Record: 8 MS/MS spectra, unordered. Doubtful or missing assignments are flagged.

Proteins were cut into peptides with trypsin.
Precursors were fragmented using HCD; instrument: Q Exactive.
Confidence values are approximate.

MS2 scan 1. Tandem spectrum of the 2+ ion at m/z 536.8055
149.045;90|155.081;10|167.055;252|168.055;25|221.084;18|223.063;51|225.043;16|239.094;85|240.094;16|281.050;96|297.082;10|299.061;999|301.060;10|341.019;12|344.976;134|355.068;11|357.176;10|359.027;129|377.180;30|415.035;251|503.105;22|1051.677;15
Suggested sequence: GLDAILIPGGF - toss-up
Labelled peaks:
149.045;90 <unassigned>|155.081;10 <unassigned>|167.055;252 <unassigned>|168.055;25 <unassigned>|221.084;18 <unassigned>|223.063;51 <unassigned>|225.043;16 <unassigned>|239.094;85 <unassigned>|240.094;16 <unassigned>|281.050;96 <unassigned>|297.082;10 <unassigned>|299.061;999 <unassigned>|301.060;10 <unassigned>|341.019;12 <unassigned>|344.976;134 <unassigned>|355.068;11 <unassigned>|357.176;10 <b4>|359.027;129 <unassigned>|377.180;30 <y4>|415.035;251 <unassigned>|503.105;22 <unassigned>|1051.677;15 <unassigned>

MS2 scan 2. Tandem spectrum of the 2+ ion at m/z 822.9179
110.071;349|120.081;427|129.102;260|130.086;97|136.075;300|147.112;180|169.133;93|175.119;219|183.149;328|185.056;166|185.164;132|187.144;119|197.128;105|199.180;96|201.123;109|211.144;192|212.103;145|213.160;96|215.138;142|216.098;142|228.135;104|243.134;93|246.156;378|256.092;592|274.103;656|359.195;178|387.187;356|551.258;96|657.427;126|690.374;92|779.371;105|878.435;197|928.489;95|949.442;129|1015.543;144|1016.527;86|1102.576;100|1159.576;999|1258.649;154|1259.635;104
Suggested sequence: DSAIVPLYYYVN[+0.9840]AR - very likely
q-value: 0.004
Labelled peaks:
110.071;349 <unassigned>|120.081;427 <unassigned>|129.102;260 <unassigned>|130.086;97 <unassigned>|136.075;300 <imm Y>|147.112;180 <unassigned>|169.133;93 <internal VP-CO>|175.119;219 <y1>|183.149;328 <internal PL-CO>|185.056;166 <b2-H2O>|185.164;132 <internal IV-CO>|187.144;119 <unassigned>|197.128;105 <internal VP>|199.180;96 <unassigned>|201.123;109 <unassigned>|211.144;192 <internal PL>|212.103;145 <unassigned>|213.160;96 <internal IV>|215.138;142 <unassigned>|216.098;142 <unassigned>|228.135;104 <unassigned>|243.134;93 <unassigned>|246.156;378 <y2>|256.092;592 <b3-H2O>|274.103;656 <b3>|359.195;178 <a4>|387.187;356 <b4>|551.258;96 <unassigned>|657.427;126 <unassigned>|690.374;92 <unassigned>|779.371;105 <unassigned>|878.435;197 <unassigned>|928.489;95 <unassigned>|949.442;129 <y7>|1015.543;144 <unassigned>|1016.527;86 <unassigned>|1102.576;100 <unassigned>|1159.576;999 <y9>|1258.649;154 <y10>|1259.635;104 <unassigned>

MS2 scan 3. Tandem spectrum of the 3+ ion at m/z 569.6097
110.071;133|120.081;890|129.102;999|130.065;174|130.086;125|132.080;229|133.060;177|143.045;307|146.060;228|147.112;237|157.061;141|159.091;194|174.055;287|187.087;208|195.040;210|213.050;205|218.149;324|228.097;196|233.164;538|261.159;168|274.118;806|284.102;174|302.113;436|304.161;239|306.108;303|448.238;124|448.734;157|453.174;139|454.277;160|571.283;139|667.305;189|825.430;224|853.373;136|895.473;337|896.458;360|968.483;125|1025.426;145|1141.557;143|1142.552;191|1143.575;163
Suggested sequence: DW[+3.9949]FLSSAADQQHVAK - likely
Labelled peaks:
110.071;133 <imm H>|120.081;890 <imm F>|129.102;999 <y1-H2O>|130.065;174 <unassigned>|130.086;125 <y1-NH3>|132.080;229 <unassigned>|133.060;177 <unassigned>|143.045;307 <unassigned>|146.060;228 <unassigned>|147.112;237 <y1>|157.061;141 <unassigned>|159.091;194 <imm W>|174.055;287 <unassigned>|187.087;208 <unassigned>|195.040;210 <unassigned>|213.050;205 <unassigned>|218.149;324 <y2>|228.097;196 <unassigned>|233.164;538 <unassigned>|261.159;168 <unassigned>|274.118;806 <unassigned>|284.102;174 <unassigned>|302.113;436 <unassigned>|304.161;239 <unassigned>|306.108;303 <b2>|448.238;124 <unassigned>|448.734;157 <y8++>|453.174;139 <b3>|454.277;160 <y4>|571.283;139 <y11++>|667.305;189 <unassigned>|825.430;224 <unassigned>|853.373;136 <unassigned>|895.473;337 <unassigned>|896.458;360 <y8>|968.483;125 <unassigned>|1025.426;145 <unassigned>|1141.557;143 <y11>|1142.552;191 <y11 isotope>|1143.575;163 <unassigned>

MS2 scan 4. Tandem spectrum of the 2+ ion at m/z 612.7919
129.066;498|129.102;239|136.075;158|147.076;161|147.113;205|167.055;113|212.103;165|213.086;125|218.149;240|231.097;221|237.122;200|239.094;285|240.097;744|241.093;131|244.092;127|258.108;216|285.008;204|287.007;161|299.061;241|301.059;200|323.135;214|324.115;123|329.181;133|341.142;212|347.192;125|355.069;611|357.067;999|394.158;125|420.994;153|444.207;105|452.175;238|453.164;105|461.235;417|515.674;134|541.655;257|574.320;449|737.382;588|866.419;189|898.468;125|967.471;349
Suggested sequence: EQTEYLNEAK - near certain
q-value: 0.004
Labelled peaks:
129.066;498 <unassigned>|129.102;239 <y1-H2O>|136.075;158 <imm Y>|147.076;161 <unassigned>|147.113;205 <y1>|167.055;113 <unassigned>|212.103;165 <unassigned>|213.086;125 <internal TE-H2O>|218.149;240 <y2>|231.097;221 <internal TE>|237.122;200 <unassigned>|239.094;285 <unassigned>|240.097;744 <b2-H2O>|241.093;131 <unassigned>|244.092;127 <internal NE>|258.108;216 <b2>|285.008;204 <unassigned>|287.007;161 <unassigned>|299.061;241 <unassigned>|301.059;200 <unassigned>|323.135;214 <unassigned>|324.115;123 <unassigned>|329.181;133 <y3-H2O>|341.142;212 <b3-H2O>|347.192;125 <y3>|355.069;611 <unassigned>|357.067;999 <unassigned>|394.158;125 <internal TEY>|420.994;153 <unassigned>|444.207;105 <y4-NH3>|452.175;238 <unassigned>|453.164;105 <unassigned>|461.235;417 <y4>|515.674;134 <unassigned>|541.655;257 <unassigned>|574.320;449 <y5>|737.382;588 <y6>|866.419;189 <y7>|898.468;125 <unassigned>|967.471;349 <y8>

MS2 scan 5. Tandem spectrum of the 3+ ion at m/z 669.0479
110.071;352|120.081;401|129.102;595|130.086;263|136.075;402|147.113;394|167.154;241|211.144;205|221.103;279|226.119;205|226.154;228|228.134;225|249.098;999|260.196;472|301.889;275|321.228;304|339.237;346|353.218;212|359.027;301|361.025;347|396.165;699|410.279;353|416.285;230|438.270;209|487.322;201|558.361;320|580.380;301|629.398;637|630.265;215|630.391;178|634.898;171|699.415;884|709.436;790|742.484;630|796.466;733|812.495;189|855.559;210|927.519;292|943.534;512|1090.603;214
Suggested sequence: KPIAAVC[+47.9847]HGPQLLAAAGVLK - very likely
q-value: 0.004
Labelled peaks:
110.071;352 <imm H>|120.081;401 <unassigned>|129.102;595 <y1-H2O>|130.086;263 <y1-NH3>|136.075;402 <unassigned>|147.113;394 <y1>|167.154;241 <unassigned>|211.144;205 <unassigned>|221.103;279 <unassigned>|226.119;205 <unassigned>|226.154;228 <b2>|228.134;225 <internal AGV>|249.098;999 <unassigned>|260.196;472 <y2>|301.889;275 <unassigned>|321.228;304 <b3-H2O>|339.237;346 <b3>|353.218;212 <internal PIAA>|359.027;301 <unassigned>|361.025;347 <unassigned>|396.165;699 <unassigned>|410.279;353 <b4>|416.285;230 <y4>|438.270;209 <unassigned>|487.322;201 <y5>|558.361;320 <y6>|580.380;301 <b6>|629.398;637 <y7>|630.265;215 <unassigned>|630.391;178 <unassigned>|634.898;171 <unassigned>|699.415;884 <unassigned>|709.436;790 <unassigned>|742.484;630 <y8>|796.466;733 <unassigned>|812.495;189 <unassigned>|855.559;210 <y9>|927.519;292 <unassigned>|943.534;512 <unassigned>|1090.603;214 <unassigned>

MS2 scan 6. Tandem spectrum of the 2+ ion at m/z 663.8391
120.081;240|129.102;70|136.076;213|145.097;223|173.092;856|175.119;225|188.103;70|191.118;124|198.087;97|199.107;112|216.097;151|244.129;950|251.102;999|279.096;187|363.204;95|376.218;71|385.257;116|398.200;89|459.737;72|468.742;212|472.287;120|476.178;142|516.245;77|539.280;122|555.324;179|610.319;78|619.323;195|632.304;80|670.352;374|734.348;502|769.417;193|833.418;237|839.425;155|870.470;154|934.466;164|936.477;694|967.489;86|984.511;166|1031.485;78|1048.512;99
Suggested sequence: TAAFPGTAAYAASK - near certain
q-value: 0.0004
Labelled peaks:
120.081;240 <imm F>|129.102;70 <y1-H2O>|136.076;213 <imm Y>|145.097;223 <a2>|173.092;856 <b2>|175.119;225 <unassigned>|188.103;70 <unassigned>|191.118;124 <unassigned>|198.087;97 <unassigned>|199.107;112 <unassigned>|216.097;151 <unassigned>|244.129;950 <b3>|251.102;999 <unassigned>|279.096;187 <unassigned>|363.204;95 <unassigned>|376.218;71 <y4>|385.257;116 <unassigned>|398.200;89 <internal PGTAA>|459.737;72 <y10-H2O++>|468.742;212 <y10++>|472.287;120 <unassigned>|476.178;142 <unassigned>|516.245;77 <unassigned>|539.280;122 <y5>|555.324;179 <unassigned>|610.319;78 <y6>|619.323;195 <unassigned>|632.304;80 <unassigned>|670.352;374 <unassigned>|734.348;502 <unassigned>|769.417;193 <unassigned>|833.418;237 <unassigned>|839.425;155 <y9>|870.470;154 <unassigned>|934.466;164 <unassigned>|936.477;694 <y10>|967.489;86 <unassigned>|984.511;166 <unassigned>|1031.485;78 <unassigned>|1048.512;99 <unassigned>

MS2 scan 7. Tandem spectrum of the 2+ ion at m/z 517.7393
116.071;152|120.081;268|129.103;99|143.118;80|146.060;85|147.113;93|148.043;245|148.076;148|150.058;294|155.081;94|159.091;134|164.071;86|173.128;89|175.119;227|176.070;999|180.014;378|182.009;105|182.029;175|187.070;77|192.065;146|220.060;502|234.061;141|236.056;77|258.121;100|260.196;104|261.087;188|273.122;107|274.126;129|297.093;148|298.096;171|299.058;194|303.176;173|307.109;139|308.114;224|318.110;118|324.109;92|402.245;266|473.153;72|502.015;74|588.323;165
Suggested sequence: YN[-17.0265]GEWVGAR - likely
Labelled peaks:
116.071;152 <unassigned>|120.081;268 <unassigned>|129.103;99 <unassigned>|143.118;80 <unassigned>|146.060;85 <unassigned>|147.113;93 <unassigned>|148.043;245 <unassigned>|148.076;148 <unassigned>|150.058;294 <unassigned>|155.081;94 <unassigned>|159.091;134 <imm W>|164.071;86 <unassigned>|173.128;89 <unassigned>|175.119;227 <y1>|176.070;999 <unassigned>|180.014;378 <unassigned>|182.009;105 <unassigned>|182.029;175 <unassigned>|187.070;77 <unassigned>|192.065;146 <unassigned>|220.060;502 <unassigned>|234.061;141 <unassigned>|236.056;77 <unassigned>|258.121;100 <unassigned>|260.196;104 <unassigned>|261.087;188 <b2>|273.122;107 <unassigned>|274.126;129 <unassigned>|297.093;148 <unassigned>|298.096;171 <unassigned>|299.058;194 <unassigned>|303.176;173 <y3>|307.109;139 <unassigned>|308.114;224 <unassigned>|318.110;118 <b3>|324.109;92 <unassigned>|402.245;266 <y4>|473.153;72 <unassigned>|502.015;74 <unassigned>|588.323;165 <y5>

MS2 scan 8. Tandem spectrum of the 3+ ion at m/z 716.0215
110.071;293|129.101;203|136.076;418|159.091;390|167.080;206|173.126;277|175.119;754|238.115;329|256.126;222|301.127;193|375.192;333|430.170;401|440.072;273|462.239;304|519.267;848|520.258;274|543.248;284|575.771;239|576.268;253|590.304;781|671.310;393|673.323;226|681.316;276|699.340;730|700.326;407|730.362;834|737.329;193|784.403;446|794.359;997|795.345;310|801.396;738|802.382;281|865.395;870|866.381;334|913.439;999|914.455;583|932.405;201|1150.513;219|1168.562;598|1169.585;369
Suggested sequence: YEHIQLEPSALAGM[+15.9949]AGPW[+3.9949]R - very likely
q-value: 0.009
Labelled peaks:
110.071;293 <imm H>|129.101;203 <unassigned>|136.076;418 <imm Y>|159.091;390 <imm W>|167.080;206 <unassigned>|173.126;277 <unassigned>|175.119;754 <y1>|238.115;329 <unassigned>|256.126;222 <internal PSA>|301.127;193 <unassigned>|375.192;333 <unassigned>|430.170;401 <b3>|440.072;273 <unassigned>|462.239;304 <y3>|519.267;848 <y4>|520.258;274 <unassigned>|543.248;284 <b4>|575.771;239 <b10-H2O++>|576.268;253 <b10-NH3++>|590.304;781 <y5>|671.310;393 <b5>|673.323;226 <unassigned>|681.316;276 <unassigned>|699.340;730 <unassigned>|700.326;407 <unassigned>|730.362;834 <y7-CH4SO>|737.329;193 <y6>|784.403;446 <b6>|794.359;997 <y7>|795.345;310 <unassigned>|801.396;738 <y8-CH4SO>|802.382;281 <unassigned>|865.395;870 <y8>|866.381;334 <unassigned>|913.439;999 <b7>|914.455;583 <unassigned>|932.405;201 <unassigned>|1150.513;219 <unassigned>|1168.562;598 <b10>|1169.585;369 <unassigned>